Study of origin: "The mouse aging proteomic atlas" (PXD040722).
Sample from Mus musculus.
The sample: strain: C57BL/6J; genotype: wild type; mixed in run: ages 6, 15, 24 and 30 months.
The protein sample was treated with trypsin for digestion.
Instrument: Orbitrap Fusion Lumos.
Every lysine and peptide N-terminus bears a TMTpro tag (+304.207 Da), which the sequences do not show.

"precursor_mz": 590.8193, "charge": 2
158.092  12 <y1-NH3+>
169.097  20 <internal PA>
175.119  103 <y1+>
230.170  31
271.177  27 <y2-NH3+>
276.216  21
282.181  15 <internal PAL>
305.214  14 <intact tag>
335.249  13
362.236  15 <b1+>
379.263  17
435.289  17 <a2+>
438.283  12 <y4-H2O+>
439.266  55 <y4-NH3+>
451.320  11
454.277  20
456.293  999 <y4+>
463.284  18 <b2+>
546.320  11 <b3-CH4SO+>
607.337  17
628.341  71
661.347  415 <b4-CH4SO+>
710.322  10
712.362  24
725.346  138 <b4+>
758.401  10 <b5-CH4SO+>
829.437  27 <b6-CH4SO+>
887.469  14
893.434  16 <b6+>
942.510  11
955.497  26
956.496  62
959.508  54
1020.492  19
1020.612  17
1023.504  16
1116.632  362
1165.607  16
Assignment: GTM(ox)DPALR (prob. 0.99)
Mods: oxidation on M3 | Chemical formula: C43[13C]7H86N12[15N]2O16S | Monoisotopic mass: 1179.6242 Da | Precursor mass error: -0.2 ppm | Explained intensity: 70% | Stretches of unproven order: M3-D4, P5-A6